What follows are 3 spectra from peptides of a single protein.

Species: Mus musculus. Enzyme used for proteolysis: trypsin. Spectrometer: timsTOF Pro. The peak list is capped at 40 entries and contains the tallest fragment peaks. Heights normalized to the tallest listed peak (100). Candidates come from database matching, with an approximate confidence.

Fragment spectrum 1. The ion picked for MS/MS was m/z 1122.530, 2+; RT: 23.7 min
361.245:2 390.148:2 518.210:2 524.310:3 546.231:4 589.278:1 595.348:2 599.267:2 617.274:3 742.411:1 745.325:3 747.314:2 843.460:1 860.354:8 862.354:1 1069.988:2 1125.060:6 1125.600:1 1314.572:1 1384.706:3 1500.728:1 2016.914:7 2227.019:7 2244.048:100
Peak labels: y3 = 361.245, y4 = 524.310, y5 = 595.348, y6 = 742.411, y7 = 843.460, y12 = 1384.706, y18 = 2016.914, b5 = 546.231, b6 = 617.274, b7 = 745.325, b8 = 860.354, b12 = 1314.572, b6-H2O = 599.267, a6 = 589.278, prec = 2244.048
Candidate peptides:
* NISC[Carbamidomethyl]AAQDPEDLSTFAYITK (99%)

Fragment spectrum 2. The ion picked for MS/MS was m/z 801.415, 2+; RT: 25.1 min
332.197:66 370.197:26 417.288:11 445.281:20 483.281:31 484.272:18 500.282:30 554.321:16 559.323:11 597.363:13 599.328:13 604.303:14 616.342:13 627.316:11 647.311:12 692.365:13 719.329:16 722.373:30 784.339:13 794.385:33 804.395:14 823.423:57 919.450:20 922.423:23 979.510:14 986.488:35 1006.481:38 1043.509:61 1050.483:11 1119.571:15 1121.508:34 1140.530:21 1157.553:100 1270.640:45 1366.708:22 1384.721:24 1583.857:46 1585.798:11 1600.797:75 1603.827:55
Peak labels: y6 = 722.373, y7 = 823.423, y8 = 986.488, y9 = 1043.509, y10 = 1157.553, y11 = 1270.640, y12 2+ = 692.365, b3 = 332.197, b4 = 445.281, b5 = 559.323, b6 = 616.342, y9-CH4SO = 979.510, y10-NH3 = 1140.530, a4 = 417.288
Candidate peptides:
* AFLINGYTSM[Oxidation]DLLK (99%)
Further peaks fit a co-eluting peptide: LAVEALSSLDGDLSGR (2+, m/z 801.92): b6 = 597.363, y6 = 604.303, y7 = 719.329, y9 = 919.450, y10 = 1006.481, y11 = 1119.571

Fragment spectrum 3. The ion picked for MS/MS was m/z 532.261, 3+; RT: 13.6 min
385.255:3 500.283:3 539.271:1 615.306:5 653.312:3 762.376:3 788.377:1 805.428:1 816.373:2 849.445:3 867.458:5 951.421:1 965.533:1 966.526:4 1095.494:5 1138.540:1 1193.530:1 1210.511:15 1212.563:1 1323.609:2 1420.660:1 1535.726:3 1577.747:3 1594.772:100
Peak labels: y3 = 385.255, y4 = 500.283, y5 = 615.306, y6 = 762.376, b8 = 1095.494, b9 = 1210.511, b10 = 1323.609, b11 = 1420.660, b4-NH3 = 539.271, b5-NH3 = 653.312, b6-NH3 = 816.373, prec = 1594.772
Candidate peptides:
* RRNENYFDDIPR (99%)

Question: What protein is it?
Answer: Ankyrin repeat and sterile alpha motif domain-containing protein 1B (Anks1b, Q8BIZ1).

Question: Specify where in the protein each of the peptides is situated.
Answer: AFLINGYTSMDLLK (903-916), RRNENYFDDIPR (1001-1012), NISCAAQDPEDLSTFAYITK (1131-1150).

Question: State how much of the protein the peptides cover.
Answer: Out of 1259 residues, 46; that is 4%.